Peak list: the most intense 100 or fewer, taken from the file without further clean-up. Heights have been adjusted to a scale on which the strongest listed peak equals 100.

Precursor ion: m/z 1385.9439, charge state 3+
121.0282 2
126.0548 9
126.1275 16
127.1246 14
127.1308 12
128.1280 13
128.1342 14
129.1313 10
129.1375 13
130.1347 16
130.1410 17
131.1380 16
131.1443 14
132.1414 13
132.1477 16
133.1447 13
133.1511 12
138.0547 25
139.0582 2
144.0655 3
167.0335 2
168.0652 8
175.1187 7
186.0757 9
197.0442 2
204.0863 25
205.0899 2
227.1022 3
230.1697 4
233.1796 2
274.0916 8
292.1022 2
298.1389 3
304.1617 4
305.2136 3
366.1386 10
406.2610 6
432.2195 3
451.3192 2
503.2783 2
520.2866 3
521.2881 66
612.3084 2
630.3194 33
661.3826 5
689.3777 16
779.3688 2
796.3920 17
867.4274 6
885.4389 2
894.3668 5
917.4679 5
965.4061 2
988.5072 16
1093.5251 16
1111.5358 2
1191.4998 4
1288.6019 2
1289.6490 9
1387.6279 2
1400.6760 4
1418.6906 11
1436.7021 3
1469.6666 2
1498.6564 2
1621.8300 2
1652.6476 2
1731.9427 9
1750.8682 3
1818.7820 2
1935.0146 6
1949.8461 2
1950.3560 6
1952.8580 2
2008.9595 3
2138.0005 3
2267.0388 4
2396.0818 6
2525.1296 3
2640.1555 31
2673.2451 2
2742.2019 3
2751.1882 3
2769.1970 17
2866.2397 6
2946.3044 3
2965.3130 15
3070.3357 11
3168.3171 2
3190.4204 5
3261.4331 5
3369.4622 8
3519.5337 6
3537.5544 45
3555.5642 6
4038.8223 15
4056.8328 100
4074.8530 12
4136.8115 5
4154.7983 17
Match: (+304.21)-TDPAPMAPPPRGEEEEEEEEDEPVPEAPS(+79.97)PTQER - secure, 99%
Theoretical neutral mass: 4154.8112 Da; Precursor mass error: -0.3 ppm; Explained intensity: 64%; Backbone bonds with an ion: 22 of 33; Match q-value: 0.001; Organism: Rattus norvegicus; Precursor neutral mass: 4154.810 Da
Marked peaks:
126.1275: tag reporter
127.1246: tag reporter
127.1308: tag reporter
128.1280: tag reporter
128.1342: tag reporter
129.1313: tag reporter
129.1375: tag reporter
130.1347: tag reporter
130.1410: tag reporter
131.1380: tag reporter
131.1443: tag reporter
132.1414: tag reporter
132.1477: tag reporter
133.1447: tag reporter
133.1511: tag reporter
175.1187: y1
227.1022: internal-EP
298.1389: internal-PEA
304.1617: y2
305.2136: intact tag
406.2610: b1
432.2195: y3
503.2783: b2-H2O
521.2881: b2
612.3084: y5-H2O
630.3194: y5
661.3826: a4
689.3777: b4
796.3920: y7-H3PO4
867.4274: y8-H3PO4
894.3668: y7
917.4679: b6
965.4061: y8
988.5072: b7
1093.5251: y10-H3PO4
1191.4998: y10
1289.6490: y12-H3PO4
1387.6279: y12
1418.6906: y13-H3PO4
1498.6564: y13-H2O
1621.8300: b13
1750.8682: b14
2008.9595: b16
2138.0005: b17
2267.0388: b18
2396.0818: b19
2525.1296: b20
2640.1555: b21
2751.1882: b22-H2O
2769.1970: b22
2866.2397: b23
2965.3130: b24
3070.3357: y27-H3PO4
3168.3171: y27
3369.4622: y30-H3PO4
3537.5544: y32-H3PO4

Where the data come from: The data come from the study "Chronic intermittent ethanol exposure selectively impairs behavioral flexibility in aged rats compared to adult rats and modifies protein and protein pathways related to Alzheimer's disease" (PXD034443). Sample species: Rattus norvegicus. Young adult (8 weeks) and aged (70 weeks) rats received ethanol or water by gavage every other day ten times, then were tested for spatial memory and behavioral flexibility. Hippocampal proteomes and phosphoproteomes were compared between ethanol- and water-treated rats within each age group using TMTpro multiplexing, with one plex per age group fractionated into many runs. Sample conditions: material: hippocampus; time: aged (70 weeks old at start); extract: phosphopeptide enrichment; tmt mix: ethanol gavage and water gavage rats; fraction: 11. Proteolytic enzyme: trypsin. Acquisition was done on Q Exactive HF.